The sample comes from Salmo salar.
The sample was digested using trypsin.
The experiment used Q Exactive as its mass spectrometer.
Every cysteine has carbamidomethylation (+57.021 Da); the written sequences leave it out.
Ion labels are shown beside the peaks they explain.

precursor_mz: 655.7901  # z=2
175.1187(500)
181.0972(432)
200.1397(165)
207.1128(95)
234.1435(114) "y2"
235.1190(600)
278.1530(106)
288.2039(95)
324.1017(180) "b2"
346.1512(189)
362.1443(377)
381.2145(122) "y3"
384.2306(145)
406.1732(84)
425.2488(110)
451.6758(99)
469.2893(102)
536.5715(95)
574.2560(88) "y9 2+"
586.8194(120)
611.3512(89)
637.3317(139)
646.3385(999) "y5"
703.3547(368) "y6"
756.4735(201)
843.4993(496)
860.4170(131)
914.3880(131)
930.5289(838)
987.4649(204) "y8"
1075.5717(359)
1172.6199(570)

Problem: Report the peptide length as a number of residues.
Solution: The peptide is 10 residues long.

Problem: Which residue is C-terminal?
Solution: Lysine, symbol K.

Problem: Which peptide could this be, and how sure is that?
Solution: YCFHGHQFSK
Est. probability: 0.99

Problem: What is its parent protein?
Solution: Hemopexin (hpxa, A0A1S3PQV6), residues 212 to 221.

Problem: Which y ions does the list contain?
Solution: y2, y3, y5, y6, y8 and y9.